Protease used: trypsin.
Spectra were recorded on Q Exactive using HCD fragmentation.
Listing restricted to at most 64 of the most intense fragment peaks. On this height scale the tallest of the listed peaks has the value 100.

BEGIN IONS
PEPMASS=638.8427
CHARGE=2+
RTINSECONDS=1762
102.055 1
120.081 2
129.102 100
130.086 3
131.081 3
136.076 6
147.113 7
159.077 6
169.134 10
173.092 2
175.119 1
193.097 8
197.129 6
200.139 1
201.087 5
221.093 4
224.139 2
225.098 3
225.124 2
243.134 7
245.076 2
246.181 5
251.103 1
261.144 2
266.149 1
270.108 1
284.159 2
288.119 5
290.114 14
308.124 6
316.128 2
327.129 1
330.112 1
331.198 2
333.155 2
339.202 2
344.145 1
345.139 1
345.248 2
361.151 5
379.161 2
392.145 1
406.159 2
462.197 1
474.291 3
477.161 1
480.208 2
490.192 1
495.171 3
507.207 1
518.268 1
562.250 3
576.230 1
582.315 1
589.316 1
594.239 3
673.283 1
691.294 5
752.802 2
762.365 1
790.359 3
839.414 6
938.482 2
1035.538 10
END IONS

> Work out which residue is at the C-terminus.
That is lysine (K).

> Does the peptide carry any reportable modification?
Yes, the peptide bears acetylation on the N-terminus.

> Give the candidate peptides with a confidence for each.
[Acetyl]-AKPVSYDEVVK
Est. probability: 0.99

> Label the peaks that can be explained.
* 102.055 = Imm-E
* 129.102 = y1-H2O
* 130.086 = y1-NH3
* 136.076 = Imm-Y
* 147.113 = y1
* 224.139 = b2-H2O
* 225.124 = b2-NH3
* 246.181 = y2
* 339.202 = b3
* 345.248 = y3
* 474.291 = y4
* 518.268 = y9++
* 582.315 = y10++
* 589.316 = y5
* 839.414 = y7
* 938.482 = y8
* 1035.538 = y9

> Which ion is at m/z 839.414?
The peak at m/z 839.414 is y7: the last 7 residues (SYDEVVK), charge 1+.

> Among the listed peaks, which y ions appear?
y1, y2, y3, y4, y5, y7, y8, y9 and y10.